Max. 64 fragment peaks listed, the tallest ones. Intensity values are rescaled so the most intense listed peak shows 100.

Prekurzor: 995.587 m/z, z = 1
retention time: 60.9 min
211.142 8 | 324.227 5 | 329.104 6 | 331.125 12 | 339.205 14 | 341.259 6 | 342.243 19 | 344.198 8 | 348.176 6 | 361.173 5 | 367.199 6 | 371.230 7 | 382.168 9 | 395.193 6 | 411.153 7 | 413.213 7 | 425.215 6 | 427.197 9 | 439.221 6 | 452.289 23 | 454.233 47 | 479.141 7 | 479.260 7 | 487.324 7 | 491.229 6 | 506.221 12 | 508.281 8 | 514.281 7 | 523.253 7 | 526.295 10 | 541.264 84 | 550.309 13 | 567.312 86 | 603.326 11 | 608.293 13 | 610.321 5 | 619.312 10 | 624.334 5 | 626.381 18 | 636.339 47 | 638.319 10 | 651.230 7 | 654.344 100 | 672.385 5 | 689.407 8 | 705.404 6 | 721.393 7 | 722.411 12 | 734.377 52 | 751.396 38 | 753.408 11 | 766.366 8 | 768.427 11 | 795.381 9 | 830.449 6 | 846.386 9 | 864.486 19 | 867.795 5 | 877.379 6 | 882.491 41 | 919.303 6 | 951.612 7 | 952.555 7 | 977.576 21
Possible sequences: {"LPLQDSPLL": "near certain"}
Modified residues: none
Formula: C46H78N10O14
Cleavages seen: 8 of 8
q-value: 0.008
Order not shown by the fragments: none
Explained peaks: 211.14 [b2], 324.23 [b3], 331.13 [internal-QDS], 339.21 [internal-PLQ], 452.29 [b4], 454.23 [internal-PLQD], 541.26 [internal-PLQDS], 567.31 [b5], 636.34 [b6-H2O], 638.32 [internal-PLQDSP], 654.34 [b6], 734.38 [b7-NH3], 751.40 [b7], 864.49 [b8], 882.49 [y8]

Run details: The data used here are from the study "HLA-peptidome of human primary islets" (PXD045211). The sample was prepared from Homo sapiens. Experimental condition: material: pancreatic islets; clinical group: non-diabetic donor; treatment: none (untreated); extract: HLA class I-bound peptides (W6/32 immunoprecipitation). The peptides under study were measured in the absence of a protease digestion step. Spectrometer: timsTOF SCP.